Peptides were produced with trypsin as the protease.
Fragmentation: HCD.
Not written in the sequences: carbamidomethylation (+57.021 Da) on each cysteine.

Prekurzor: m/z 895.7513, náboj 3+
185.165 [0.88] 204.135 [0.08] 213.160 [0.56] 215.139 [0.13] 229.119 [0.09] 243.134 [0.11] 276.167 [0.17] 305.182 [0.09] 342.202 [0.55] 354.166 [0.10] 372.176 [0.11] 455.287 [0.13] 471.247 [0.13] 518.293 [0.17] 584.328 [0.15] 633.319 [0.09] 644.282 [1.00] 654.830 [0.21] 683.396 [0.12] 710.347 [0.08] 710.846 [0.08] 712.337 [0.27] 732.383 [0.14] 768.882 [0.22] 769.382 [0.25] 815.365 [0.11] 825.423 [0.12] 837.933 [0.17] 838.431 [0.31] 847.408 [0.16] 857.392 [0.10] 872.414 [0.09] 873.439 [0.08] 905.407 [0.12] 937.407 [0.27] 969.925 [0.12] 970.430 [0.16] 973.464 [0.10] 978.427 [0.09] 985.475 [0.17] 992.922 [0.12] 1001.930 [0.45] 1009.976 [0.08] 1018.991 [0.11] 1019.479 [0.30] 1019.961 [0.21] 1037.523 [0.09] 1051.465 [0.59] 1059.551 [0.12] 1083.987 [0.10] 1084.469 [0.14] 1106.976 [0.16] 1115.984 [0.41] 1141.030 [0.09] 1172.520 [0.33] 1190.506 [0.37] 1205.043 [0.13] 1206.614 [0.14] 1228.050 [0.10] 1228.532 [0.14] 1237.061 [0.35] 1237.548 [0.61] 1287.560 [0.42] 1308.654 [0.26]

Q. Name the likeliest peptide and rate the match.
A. LVELEVECM(+15.99)EEPNHLDVDLETR
Estimated probability: 99%

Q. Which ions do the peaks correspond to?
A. 185.165 (a2); 213.160 (b2); 215.139 (internal EL-CO); 229.119 (internal VE); 243.134 (internal EL); 276.167 (y2); 342.202 (b3); 354.166 (internal ELE-H2O); 372.176 (internal ELE); 455.287 (b4); 471.247 (internal VELE); 518.293 (y4); 584.328 (b5); 633.319 (y5); 654.830 (y11^2); 683.396 (b6); 710.347 (y12-H2O^2); 710.846 (y12-NH3^2); 732.383 (y6); 847.408 (y7); 857.392 (y14^2); 905.407 (y15-CH4SO^2); 937.407 (y15^2); 969.925 (y16-CH4SO^2); 970.430 (y16-CH4SO^2+i); 992.922 (y16-H2O^2); 1001.930 (y16^2); 1051.465 (y17^2); 1083.987 (y18-CH4SO^2); 1084.469 (b18^2); 1106.976 (y18-H2O^2); 1115.984 (y18^2); 1141.030 (b19^2); 1172.520 (y19^2); 1228.050 (y20-H2O^2); 1228.532 (y20-NH3^2); 1308.654 (y11)

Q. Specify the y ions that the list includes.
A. y2, y4, y5, y6, y7, y11, y14, y15, y16, y17, y18 and y19.

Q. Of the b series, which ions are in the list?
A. b2, b3, b4, b5, b6, b18 and b19.

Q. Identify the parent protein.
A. Chromodomain-helicase-DNA-binding protein 8 (CHD8, Q9HCK8), residues 2293 to 2314.

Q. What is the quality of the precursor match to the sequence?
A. Calculation gives m/z 895.7509, hence an error of +0.4 ppm.